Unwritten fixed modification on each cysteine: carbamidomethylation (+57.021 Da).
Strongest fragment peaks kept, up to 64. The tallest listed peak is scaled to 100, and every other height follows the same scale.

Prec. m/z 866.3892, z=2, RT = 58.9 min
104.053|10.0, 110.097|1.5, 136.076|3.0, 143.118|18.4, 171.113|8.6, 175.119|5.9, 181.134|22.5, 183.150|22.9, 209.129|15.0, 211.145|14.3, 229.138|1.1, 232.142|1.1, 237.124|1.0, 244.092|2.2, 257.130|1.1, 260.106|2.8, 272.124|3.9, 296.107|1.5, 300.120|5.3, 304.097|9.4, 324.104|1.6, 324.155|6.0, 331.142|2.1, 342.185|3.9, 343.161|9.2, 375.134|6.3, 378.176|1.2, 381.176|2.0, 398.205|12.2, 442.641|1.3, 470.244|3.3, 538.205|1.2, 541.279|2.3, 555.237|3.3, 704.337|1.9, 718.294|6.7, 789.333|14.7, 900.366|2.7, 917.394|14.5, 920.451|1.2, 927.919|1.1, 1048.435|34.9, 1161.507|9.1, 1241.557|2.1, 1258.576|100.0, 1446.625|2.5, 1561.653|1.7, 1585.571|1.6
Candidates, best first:
* AVDGMPIMQAYCYGR, confident, 99%
Formula: C74H114N20O22S3
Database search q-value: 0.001
Source protein: 5'-Nucleotidase C-terminal domain-containing protein (HMPREF9195_01411, A0AA87NRB0)
Observed mass: 1730.764 Da
Cleavage: one end was not made by the enzyme
Marked peaks: 104.053 is imm(M); 136.076 is imm(Y); 143.118 is a2; 171.113 is b2; 175.119 is y1; 183.150 is internal PI-CO; 211.145 is internal PI; 232.142 is y2; 260.106 is internal MQ; 272.124 is internal VDG; 296.107 is internal YC-CO; 304.097 is internal DGM; 324.104 is internal YC; 331.142 is internal MQA; 342.185 is internal MPI; 343.161 is b4; 378.176 is y3-NH3; 470.244 is internal PIMQ; 538.205 is y4-NH3; 541.279 is internal PIMQA; 555.237 is y4; 718.294 is y5; 789.333 is y6; 900.366 is y7-NH3; 917.394 is y7; 1048.435 is y8; 1161.507 is y9; 1241.557 is y10-NH3; 1258.576 is y10; 1446.625 is y12; 1561.653 is y13

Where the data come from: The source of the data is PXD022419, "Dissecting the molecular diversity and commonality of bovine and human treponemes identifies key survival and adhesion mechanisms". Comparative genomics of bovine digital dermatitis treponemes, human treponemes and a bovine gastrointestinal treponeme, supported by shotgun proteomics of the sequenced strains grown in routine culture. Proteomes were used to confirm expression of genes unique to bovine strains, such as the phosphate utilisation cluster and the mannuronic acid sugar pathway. Experimental condition: material: cell pellet. Proteins were cut into peptides with trypsin. MS instrument: Q Exactive.